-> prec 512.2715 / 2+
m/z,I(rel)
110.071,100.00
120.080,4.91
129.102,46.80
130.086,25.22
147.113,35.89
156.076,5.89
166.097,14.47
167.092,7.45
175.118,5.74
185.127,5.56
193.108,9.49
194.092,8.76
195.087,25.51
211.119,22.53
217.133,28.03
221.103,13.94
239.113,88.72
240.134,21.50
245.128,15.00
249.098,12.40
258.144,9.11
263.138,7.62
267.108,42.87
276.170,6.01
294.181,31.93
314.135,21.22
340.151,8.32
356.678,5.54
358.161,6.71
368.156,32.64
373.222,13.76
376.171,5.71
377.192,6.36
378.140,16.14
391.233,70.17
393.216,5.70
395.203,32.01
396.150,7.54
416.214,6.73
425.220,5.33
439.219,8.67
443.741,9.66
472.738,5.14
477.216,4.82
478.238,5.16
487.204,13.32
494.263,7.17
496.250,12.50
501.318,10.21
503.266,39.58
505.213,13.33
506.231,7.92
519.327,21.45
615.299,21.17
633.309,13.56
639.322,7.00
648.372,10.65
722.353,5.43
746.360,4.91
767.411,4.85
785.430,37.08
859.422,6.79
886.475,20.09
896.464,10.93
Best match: HTHEKPFK
Reliability: 99%
PTMs: none
Molecular formula: C47H70N14O12
Error: -1.3 ppm
Share of listed intensity explained: 82%
Measured neutral mass: 1022.528 Da
Fragment matches: Imm-H (110.07); Imm-F (120.08); y1-H2O+ (129.10); y1-NH3+ (130.09); y1+ (147.11); a2+ (211.12); internal PF-CO (217.13); b2-H2O+ (221.10); b2+ (239.11); internal EK-H2O (240.13); internal PF (245.13); internal HE-H2O (249.10); internal EK (258.14); internal HE (267.11); y2-H2O+ (276.17); y2+ (294.18); b6-H2O++ (356.68); b3-H2O+ (358.16); internal THE (368.16); y3-H2O+ (373.22); b3+ (376.17); internal HEK-H2O (377.19); y3+ (391.23); y6++ (393.22); internal HEK (395.20); b7++ (439.22); y7++ (443.74); a4+ (477.22); b4-H2O+ (487.20); internal THEK (496.25); y4-H2O+ (501.32); prec-H2O++ (503.27); b4+ (505.21); y4+ (519.33); b5-H2O+ (615.30); b5+ (633.31); y5+ (648.37); y6-H2O+ (767.41); y6+ (785.43); b7-H2O+ (859.42); y7+ (886.48)

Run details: The biological material was derived from Homo sapiens. Sample details: clinical group: histologically normal; time: adult; material: B cells; extract: SDS-PAGE gel protein fractionation; method: gel fractionation, LTQ Orbitrap Elite; fraction: 11. Fragmentation method: HCD.